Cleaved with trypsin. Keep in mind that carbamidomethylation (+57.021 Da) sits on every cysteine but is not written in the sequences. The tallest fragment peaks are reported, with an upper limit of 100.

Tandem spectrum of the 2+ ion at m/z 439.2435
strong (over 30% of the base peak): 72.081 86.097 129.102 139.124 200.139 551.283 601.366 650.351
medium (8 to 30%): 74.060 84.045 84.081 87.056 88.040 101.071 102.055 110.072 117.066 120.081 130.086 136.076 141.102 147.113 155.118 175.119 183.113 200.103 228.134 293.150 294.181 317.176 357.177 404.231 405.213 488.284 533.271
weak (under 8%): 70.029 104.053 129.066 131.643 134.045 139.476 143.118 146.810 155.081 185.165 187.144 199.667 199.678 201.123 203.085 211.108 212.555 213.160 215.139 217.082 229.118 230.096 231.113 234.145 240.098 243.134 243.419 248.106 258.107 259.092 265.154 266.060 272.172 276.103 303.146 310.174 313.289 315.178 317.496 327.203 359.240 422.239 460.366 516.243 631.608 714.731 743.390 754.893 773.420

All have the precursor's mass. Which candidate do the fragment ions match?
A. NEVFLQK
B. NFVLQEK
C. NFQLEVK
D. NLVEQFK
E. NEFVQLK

D - NLVEQFK. Matched b and y ions stand at 1 for A, 1 for B, 1 for C, 7 for D and 1 for E.

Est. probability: 0.99
Annotation: 147.11 [y(1)]; 294.18 [y(2)]; 422.24 [y(3)]; 551.28 [y(4)]; 650.35 [y(5)]; 228.13 [b(2)]; 327.20 [b(3)]; 129.10 [y(1)-H2O]; 130.09 [y(1)-NH3]; 404.23 [y(3)-H2O]; 405.21 [y(3)-NH3]; 533.27 [y(4)-H2O]; 211.11 [b(2)-NH3]; 310.17 [b(3)-NH3]; 87.06 [a(1)]; 200.14 [a(2)]; 185.17 [LV-CO internal]; 201.12 [VE-CO internal]; 213.16 [LV internal]; 229.12 [VE internal]; 240.10 [EQ-H2O internal]; 258.11 [EQ internal]; 357.18 [VEQ internal]; 72.08 [immonium V]; 84.05 [immonium E-H2O]; 84.08 [immonium K-NH3]; 86.10 [immonium L/I]; 101.07 [immonium Q]; 102.06 [immonium E]; 120.08 [immonium F]